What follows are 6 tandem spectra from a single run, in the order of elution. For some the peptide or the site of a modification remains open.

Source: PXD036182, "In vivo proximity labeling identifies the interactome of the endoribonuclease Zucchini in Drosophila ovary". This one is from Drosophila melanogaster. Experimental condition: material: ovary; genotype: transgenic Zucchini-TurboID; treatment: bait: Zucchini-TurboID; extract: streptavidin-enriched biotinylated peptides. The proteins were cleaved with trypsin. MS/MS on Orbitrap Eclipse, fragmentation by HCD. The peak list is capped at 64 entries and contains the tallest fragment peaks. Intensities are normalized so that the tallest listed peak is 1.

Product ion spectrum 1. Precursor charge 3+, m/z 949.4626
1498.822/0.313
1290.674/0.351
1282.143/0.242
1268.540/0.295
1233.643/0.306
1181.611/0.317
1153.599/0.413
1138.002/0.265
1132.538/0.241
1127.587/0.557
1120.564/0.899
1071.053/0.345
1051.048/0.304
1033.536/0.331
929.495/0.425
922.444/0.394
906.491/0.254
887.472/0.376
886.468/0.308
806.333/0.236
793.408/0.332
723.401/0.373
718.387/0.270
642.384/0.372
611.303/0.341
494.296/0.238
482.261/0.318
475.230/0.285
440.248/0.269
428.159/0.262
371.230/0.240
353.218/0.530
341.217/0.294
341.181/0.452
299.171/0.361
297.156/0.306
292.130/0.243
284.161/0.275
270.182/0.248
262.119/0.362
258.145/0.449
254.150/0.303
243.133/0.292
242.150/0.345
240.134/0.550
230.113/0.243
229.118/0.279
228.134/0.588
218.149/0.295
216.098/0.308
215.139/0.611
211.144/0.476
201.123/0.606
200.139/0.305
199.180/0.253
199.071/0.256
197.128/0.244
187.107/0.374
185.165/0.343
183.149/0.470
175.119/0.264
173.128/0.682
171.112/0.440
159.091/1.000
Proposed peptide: FNNVNFDPLTETYGLSFYTQYLAK as its M+1 isotope - 90%
Formula: C134H189N29O40
Bond coverage: 10 of 23
Protein: N-alpha-acetyltransferase 20 (Naa20A, M9PI14)
Assigned peaks:
1498.822/0.313 <?>
1290.674/0.351 <y11>
1282.143/0.242 <?>
1268.540/0.295 <?>
1233.643/0.306 <y10>
1181.611/0.317 <?>
1153.599/0.413 <?>
1138.002/0.265 <?>
1132.538/0.241 <?>
1127.587/0.557 <?>
1120.564/0.899 <y9>
1071.053/0.345 <?>
1051.048/0.304 <?>
1033.536/0.331 <y8>
929.495/0.425 <?>
922.444/0.394 <?>
906.491/0.254 <?>
887.472/0.376 <y7 iso1>
886.468/0.308 <y7>
806.333/0.236 <?>
793.408/0.332 <?>
723.401/0.373 <y6>
718.387/0.270 <?>
642.384/0.372 <?>
611.303/0.341 <?>
494.296/0.238 <y4>
482.261/0.318 <?>
475.230/0.285 <b4>
440.248/0.269 <?>
428.159/0.262 <?>
371.230/0.240 <?>
353.218/0.530 <?>
341.217/0.294 <?>
341.181/0.452 <?>
299.171/0.361 <?>
297.156/0.306 <?>
292.130/0.243 <?>
284.161/0.275 <?>
270.182/0.248 <?>
262.119/0.362 <b2>
258.145/0.449 <?>
254.150/0.303 <?>
243.133/0.292 <?>
242.150/0.345 <?>
240.134/0.550 <?>
230.113/0.243 <?>
229.118/0.279 <?>
228.134/0.588 <?>
218.149/0.295 <y2>
216.098/0.308 <?>
215.139/0.611 <?>
211.144/0.476 <?>
201.123/0.606 <y2-NH3>
200.139/0.305 <y2-H2O>
199.180/0.253 <?>
199.071/0.256 <?>
197.128/0.244 <?>
187.107/0.374 <?>
185.165/0.343 <?>
183.149/0.470 <?>
175.119/0.264 <?>
173.128/0.682 <?>
171.112/0.440 <?>
159.091/1.000 <?>

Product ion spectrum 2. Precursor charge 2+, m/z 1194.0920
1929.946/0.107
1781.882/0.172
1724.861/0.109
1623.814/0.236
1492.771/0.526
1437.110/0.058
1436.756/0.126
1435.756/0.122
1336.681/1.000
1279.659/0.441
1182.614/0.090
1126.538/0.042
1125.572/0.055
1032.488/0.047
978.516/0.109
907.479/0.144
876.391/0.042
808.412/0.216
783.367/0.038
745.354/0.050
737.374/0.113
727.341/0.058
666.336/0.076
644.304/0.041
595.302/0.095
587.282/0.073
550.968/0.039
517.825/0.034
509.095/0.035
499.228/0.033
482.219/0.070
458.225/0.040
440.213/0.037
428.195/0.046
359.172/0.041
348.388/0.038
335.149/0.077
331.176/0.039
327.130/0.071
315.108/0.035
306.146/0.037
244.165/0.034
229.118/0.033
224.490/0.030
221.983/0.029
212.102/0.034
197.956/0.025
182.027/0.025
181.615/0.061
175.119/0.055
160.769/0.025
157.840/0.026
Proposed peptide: LDAGTFGTMGVGPGFAVAAALFC(cam)R as its M+1 isotope - 99%
Formula: C107H164N28O30S2
Bond coverage: 19 of 23
Protein: 2-hydroxyacyl-CoA lyase (Hacl, Q7K3B7)
Assigned peaks:
1929.946/0.107 <?>
1781.882/0.172 <y18>
1724.861/0.109 <y17>
1623.814/0.236 <y16>
1492.771/0.526 <y15>
1437.110/0.058 <?>
1436.756/0.126 <y14 iso1>
1435.756/0.122 <y14>
1336.681/1.000 <y13>
1279.659/0.441 <y12>
1182.614/0.090 <y11>
1126.538/0.042 <?>
1125.572/0.055 <?>
1032.488/0.047 <b11-H2O>
978.516/0.109 <y9>
907.479/0.144 <y8>
876.391/0.042 <b9-H2O>
808.412/0.216 <y7>
783.367/0.038 <?>
745.354/0.050 <b8-H2O>
737.374/0.113 <y6>
727.341/0.058 <?>
666.336/0.076 <y5>
644.304/0.041 <b7-H2O>
595.302/0.095 <y4>
587.282/0.073 <b6-H2O>
550.968/0.039 <?>
517.825/0.034 <?>
509.095/0.035 <?>
499.228/0.033 <?>
482.219/0.070 <y3>
458.225/0.040 <b5>
440.213/0.037 <b5-H2O>
428.195/0.046 <?>
359.172/0.041 <GPGF internal>
348.388/0.038 <?>
335.149/0.077 <y2>
331.176/0.039 <?>
327.130/0.071 <?>
315.108/0.035 <?>
306.146/0.037 <GTF internal>
244.165/0.034 <?>
229.118/0.033 <b2>
224.490/0.030 <?>
221.983/0.029 <?>
212.102/0.034 <GPG internal>
197.956/0.025 <?>
182.027/0.025 <?>
181.615/0.061 <?>
175.119/0.055 <y1>
160.769/0.025 <?>
157.840/0.026 <?>

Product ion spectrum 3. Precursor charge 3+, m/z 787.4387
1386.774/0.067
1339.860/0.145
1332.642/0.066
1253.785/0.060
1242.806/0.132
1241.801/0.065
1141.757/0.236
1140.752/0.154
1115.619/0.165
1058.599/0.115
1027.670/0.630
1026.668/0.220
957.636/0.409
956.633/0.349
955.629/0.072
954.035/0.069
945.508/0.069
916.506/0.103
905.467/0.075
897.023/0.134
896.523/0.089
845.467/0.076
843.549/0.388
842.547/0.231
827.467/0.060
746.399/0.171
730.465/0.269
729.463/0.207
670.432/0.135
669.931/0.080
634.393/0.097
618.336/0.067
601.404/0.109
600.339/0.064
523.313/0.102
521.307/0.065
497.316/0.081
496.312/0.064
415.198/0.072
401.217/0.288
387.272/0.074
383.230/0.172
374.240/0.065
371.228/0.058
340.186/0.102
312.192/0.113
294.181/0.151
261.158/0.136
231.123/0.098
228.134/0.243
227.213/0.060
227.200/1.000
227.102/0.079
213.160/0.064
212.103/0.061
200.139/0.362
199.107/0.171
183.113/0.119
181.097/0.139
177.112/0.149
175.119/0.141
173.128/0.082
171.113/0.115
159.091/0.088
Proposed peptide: NLPEIFLFASLGPNNVIFINK - 90%
Formula: C113H174N26O29
Bond coverage: 10 of 20
Protein: RE73736p (spoon, Q7KVW1)
Specificity: one end was not made by the enzyme
Assigned peaks:
1386.774/0.067 <y13>
1339.860/0.145 <?>
1332.642/0.066 <?>
1253.785/0.060 <?>
1242.806/0.132 <?>
1241.801/0.065 <?>
1141.757/0.236 <?>
1140.752/0.154 <?>
1115.619/0.165 <y10>
1058.599/0.115 <y9>
1027.670/0.630 <?>
1026.668/0.220 <?>
957.636/0.409 <?>
956.633/0.349 <?>
955.629/0.072 <?>
954.035/0.069 <y17(2+)>
945.508/0.069 <?>
916.506/0.103 <?>
905.467/0.075 <?>
897.023/0.134 <?>
896.523/0.089 <?>
845.467/0.076 <?>
843.549/0.388 <?>
842.547/0.231 <?>
827.467/0.060 <b7>
746.399/0.171 <?>
730.465/0.269 <?>
729.463/0.207 <?>
670.432/0.135 <?>
669.931/0.080 <?>
634.393/0.097 <y5>
618.336/0.067 <?>
601.404/0.109 <?>
600.339/0.064 <?>
523.313/0.102 <?>
521.307/0.065 <y4>
497.316/0.081 <?>
496.312/0.064 <?>
415.198/0.072 <?>
401.217/0.288 <?>
387.272/0.074 <?>
383.230/0.172 <?>
374.240/0.065 <y3>
371.228/0.058 <?>
340.186/0.102 <?>
312.192/0.113 <?>
294.181/0.151 <?>
261.158/0.136 <y2>
231.123/0.098 <?>
228.134/0.243 <b2>
227.213/0.060 <?>
227.200/1.000 <?>
227.102/0.079 <?>
213.160/0.064 <?>
212.103/0.061 <?>
200.139/0.362 <a2>
199.107/0.171 <?>
183.113/0.119 <?>
181.097/0.139 <?>
177.112/0.149 <?>
175.119/0.141 <?>
173.128/0.082 <?>
171.113/0.115 <?>
159.091/0.088 <?>

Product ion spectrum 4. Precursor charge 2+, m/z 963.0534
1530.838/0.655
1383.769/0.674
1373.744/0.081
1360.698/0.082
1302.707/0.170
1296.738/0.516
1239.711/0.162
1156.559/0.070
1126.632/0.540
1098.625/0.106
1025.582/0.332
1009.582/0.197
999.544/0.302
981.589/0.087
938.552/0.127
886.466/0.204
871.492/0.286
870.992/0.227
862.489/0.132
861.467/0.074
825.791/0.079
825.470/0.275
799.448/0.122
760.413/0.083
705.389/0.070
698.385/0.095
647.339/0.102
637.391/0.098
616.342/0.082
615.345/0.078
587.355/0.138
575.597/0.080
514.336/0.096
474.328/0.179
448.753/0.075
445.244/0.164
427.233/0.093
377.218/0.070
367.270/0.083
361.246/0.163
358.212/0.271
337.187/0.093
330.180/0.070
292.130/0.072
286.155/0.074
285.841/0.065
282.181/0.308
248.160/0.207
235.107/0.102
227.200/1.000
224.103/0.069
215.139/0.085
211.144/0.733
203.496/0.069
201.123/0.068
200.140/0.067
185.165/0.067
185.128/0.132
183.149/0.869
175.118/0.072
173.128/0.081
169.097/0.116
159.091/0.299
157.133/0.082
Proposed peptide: LAPIFSGLTSISTYLLTK - 99%
Formula: C91H149N19O26
Bond coverage: 14 of 17
Protein: dolichyl-diphosphooligosaccharide--protein glycotransferase (Stt3B, Q7KN63)
Specificity: one end was not made by the enzyme
Assigned peaks:
1530.838/0.655 <y14>
1383.769/0.674 <y13>
1373.744/0.081 <?>
1360.698/0.082 <?>
1302.707/0.170 <?>
1296.738/0.516 <y12>
1239.711/0.162 <y11>
1156.559/0.070 <?>
1126.632/0.540 <y10>
1098.625/0.106 <?>
1025.582/0.332 <y9>
1009.582/0.197 <?>
999.544/0.302 <?>
981.589/0.087 <?>
938.552/0.127 <y8>
886.466/0.204 <?>
871.492/0.286 <y16(2+) iso1>
870.992/0.227 <y16(2+)>
862.489/0.132 <?>
861.467/0.074 <?>
825.791/0.079 <?>
825.470/0.275 <y7>
799.448/0.122 <?>
760.413/0.083 <?>
705.389/0.070 <?>
698.385/0.095 <?>
647.339/0.102 <?>
637.391/0.098 <y5>
616.342/0.082 <?>
615.345/0.078 <PIFSGL internal>
587.355/0.138 <?>
575.597/0.080 <?>
514.336/0.096 <?>
474.328/0.179 <y4>
448.753/0.075 <?>
445.244/0.164 <PIFS internal>
427.233/0.093 <?>
377.218/0.070 <?>
367.270/0.083 <?>
361.246/0.163 <y3>
358.212/0.271 <PIF internal>
337.187/0.093 <?>
330.180/0.070 <?>
292.130/0.072 <FSG internal>
286.155/0.074 <?>
285.841/0.065 <?>
282.181/0.308 <b3>
248.160/0.207 <y2>
235.107/0.102 <?>
227.200/1.000 <?>
224.103/0.069 <?>
215.139/0.085 <?>
211.144/0.733 <?>
203.496/0.069 <?>
201.123/0.068 <?>
200.140/0.067 <?>
185.165/0.067 <?>
185.128/0.132 <b2>
183.149/0.869 <?>
175.118/0.072 <?>
173.128/0.081 <?>
169.097/0.116 <?>
159.091/0.299 <?>
157.133/0.082 <a2>

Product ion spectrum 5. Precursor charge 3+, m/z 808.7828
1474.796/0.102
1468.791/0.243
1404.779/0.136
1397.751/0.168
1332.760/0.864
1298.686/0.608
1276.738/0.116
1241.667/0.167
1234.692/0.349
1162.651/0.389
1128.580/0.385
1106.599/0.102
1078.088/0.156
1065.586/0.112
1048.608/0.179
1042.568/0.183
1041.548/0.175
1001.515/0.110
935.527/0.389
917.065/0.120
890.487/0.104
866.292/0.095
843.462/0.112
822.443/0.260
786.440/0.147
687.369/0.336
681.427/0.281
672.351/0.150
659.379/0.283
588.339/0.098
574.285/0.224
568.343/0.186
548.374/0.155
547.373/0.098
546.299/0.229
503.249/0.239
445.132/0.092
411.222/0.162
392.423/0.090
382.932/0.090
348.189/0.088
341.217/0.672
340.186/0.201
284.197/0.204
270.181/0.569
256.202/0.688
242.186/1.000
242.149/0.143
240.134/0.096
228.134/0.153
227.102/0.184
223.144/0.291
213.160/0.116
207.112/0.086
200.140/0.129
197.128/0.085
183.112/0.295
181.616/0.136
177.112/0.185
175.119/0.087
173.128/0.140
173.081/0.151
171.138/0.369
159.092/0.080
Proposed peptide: (cam)-IVAPELYIAVGISGAIQHLAGM(ox)K - 35%
Assigned peaks:
1474.796/0.102 <?>
1468.791/0.243 <y15>
1404.779/0.136 <?>
1397.751/0.168 <y14>
1332.760/0.864 <?>
1298.686/0.608 <y13>
1276.738/0.116 <?>
1241.667/0.167 <y12>
1234.692/0.349 <y13-CH4SO>
1162.651/0.389 <?>
1128.580/0.385 <y11>
1106.599/0.102 <?>
1078.088/0.156 <y21(2+)>
1065.586/0.112 <?>
1048.608/0.179 <?>
1042.568/0.183 <y20(2+)>
1041.548/0.175 <y10>
1001.515/0.110 <?>
935.527/0.389 <?>
917.065/0.120 <?>
890.487/0.104 <?>
866.292/0.095 <?>
843.462/0.112 <b7>
822.443/0.260 <?>
786.440/0.147 <?>
687.369/0.336 <PELYIA internal>
681.427/0.281 <?>
672.351/0.150 <y6>
659.379/0.283 <?>
588.339/0.098 <?>
574.285/0.224 <?>
568.343/0.186 <?>
548.374/0.155 <?>
547.373/0.098 <?>
546.299/0.229 <?>
503.249/0.239 <PELY internal>
445.132/0.092 <?>
411.222/0.162 <APEL internal>
392.423/0.090 <?>
382.932/0.090 <?>
348.189/0.088 <YIA internal>
341.217/0.672 <b3>
340.186/0.201 <PEL internal>
284.197/0.204 <IAV internal>
270.181/0.569 <b2>
256.202/0.688 <?>
242.186/1.000 <a2>
242.149/0.143 <GAI internal>
240.134/0.096 <?>
228.134/0.153 <AVG internal>
227.102/0.184 <?>
223.144/0.291 <?>
213.160/0.116 <?>
207.112/0.086 <?>
200.140/0.129 <?>
197.128/0.085 <?>
183.112/0.295 <?>
181.616/0.136 <?>
177.112/0.185 <?>
175.119/0.087 <?>
173.128/0.140 <?>
173.081/0.151 <?>
171.138/0.369 <?>
159.092/0.080 <?>

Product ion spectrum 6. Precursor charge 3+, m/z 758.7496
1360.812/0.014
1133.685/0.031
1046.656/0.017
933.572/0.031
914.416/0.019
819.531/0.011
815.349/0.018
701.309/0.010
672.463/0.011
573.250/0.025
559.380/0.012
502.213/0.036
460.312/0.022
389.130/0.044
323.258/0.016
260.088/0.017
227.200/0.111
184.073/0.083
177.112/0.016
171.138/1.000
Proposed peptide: (cam)-SDELAQNVNLSINFLVSLLK - 70%
Assigned peaks:
1360.812/0.014 <y12>
1133.685/0.031 <y10>
1046.656/0.017 <y9>
933.572/0.031 <y8>
914.416/0.019 <b8>
819.531/0.011 <y7>
815.349/0.018 <b7>
701.309/0.010 <b6>
672.463/0.011 <y6>
573.250/0.025 <b5>
559.380/0.012 <y5>
502.213/0.036 <b4>
460.312/0.022 <y4>
389.130/0.044 <b3>
323.258/0.016 <?>
260.088/0.017 <b2>
227.200/0.111 <?>
184.073/0.083 <?>
177.112/0.016 <?>
171.138/1.000 <?>